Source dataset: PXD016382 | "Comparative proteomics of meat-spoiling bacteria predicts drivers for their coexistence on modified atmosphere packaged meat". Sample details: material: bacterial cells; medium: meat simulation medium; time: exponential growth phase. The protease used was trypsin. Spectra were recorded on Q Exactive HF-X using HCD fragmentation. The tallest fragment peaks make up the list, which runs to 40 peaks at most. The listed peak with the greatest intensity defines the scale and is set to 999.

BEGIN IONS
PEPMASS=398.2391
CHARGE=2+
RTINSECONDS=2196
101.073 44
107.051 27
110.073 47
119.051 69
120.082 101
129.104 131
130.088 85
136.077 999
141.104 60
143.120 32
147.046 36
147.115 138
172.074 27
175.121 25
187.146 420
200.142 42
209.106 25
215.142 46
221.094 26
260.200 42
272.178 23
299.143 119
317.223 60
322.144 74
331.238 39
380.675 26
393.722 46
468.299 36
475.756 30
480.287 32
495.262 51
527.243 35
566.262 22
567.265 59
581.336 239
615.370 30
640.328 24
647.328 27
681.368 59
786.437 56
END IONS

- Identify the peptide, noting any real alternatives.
  TITYGLK
Match confidence: 98%

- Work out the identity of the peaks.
  y_1 +K: 147.12
y_2 +L: 260.20
y_3 +G: 317.22
y_4 +Y: 480.29
y_5 +T: 581.34
b_2 +TI: 215.14
y_1-H2O: 129.10
y_1-NH3: 130.09
a_2: 187.15
int YG: 221.09
int TYG: 322.14
Y immonium: 136.08

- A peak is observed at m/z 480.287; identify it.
  That peak, m/z 480.287, is y_4: the last 4 residues (YGLK), charge 1+.

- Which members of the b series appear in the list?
  b2.

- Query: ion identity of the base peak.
  m/z 136.077 is labelled Y immonium, which refers to the immonium ion of tyrosine.